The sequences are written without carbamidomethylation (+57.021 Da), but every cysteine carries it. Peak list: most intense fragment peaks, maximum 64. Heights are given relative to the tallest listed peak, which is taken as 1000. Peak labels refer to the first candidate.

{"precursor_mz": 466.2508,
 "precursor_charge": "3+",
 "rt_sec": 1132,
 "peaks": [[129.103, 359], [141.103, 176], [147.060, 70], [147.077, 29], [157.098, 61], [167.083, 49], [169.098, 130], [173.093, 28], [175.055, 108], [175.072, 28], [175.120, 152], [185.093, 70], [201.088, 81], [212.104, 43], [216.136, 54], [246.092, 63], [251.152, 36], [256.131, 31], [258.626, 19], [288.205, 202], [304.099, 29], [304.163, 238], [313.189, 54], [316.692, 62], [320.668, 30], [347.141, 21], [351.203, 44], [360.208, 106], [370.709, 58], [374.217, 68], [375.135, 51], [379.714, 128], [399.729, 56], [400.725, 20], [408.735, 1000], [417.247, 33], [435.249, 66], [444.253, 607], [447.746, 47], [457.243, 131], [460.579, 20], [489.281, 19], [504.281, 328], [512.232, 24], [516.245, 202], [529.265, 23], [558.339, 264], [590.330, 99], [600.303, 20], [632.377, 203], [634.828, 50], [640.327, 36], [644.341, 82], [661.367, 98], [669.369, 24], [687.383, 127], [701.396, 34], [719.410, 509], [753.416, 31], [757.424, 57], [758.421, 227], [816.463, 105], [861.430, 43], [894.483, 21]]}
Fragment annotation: 175.120 -> y(1), 258.626 -> y(4)++, 304.163 -> y(2), 320.668 -> b(5)++, 447.746 -> y(7)++, 460.579 -> parent-NH3+++, 516.245 -> y(4), 634.828 -> y(10)++, 640.327 -> b(5), 644.341 -> y(5), 753.416 -> b(6), 757.424 -> y(6), 894.483 -> y(7)
Candidates, best first: {"KCTLHLKPDER": 0.99}
Modifications: only the fixed ones
Elemental formula: C59H101N19O18S
Theoretical neutral mass: 1395.7293 Da
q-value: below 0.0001
Organism: Trichoplusia ni
Measured neutral mass: 1395.731 Da
Order taken from the database: C2-L4, P8-D9

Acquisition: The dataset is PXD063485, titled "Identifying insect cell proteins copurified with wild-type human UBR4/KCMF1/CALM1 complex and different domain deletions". Sample source (organism): Trichoplusia ni. The sample: strain: High Five cells; material: purified recombinant human UBR4/KCMF1/CALM1 complex with copurified insect proteins; extract: HisTrap affinity and size-exclusion purification. Digested with trypsin. Measured on Orbitrap Exploris 480 (HCD).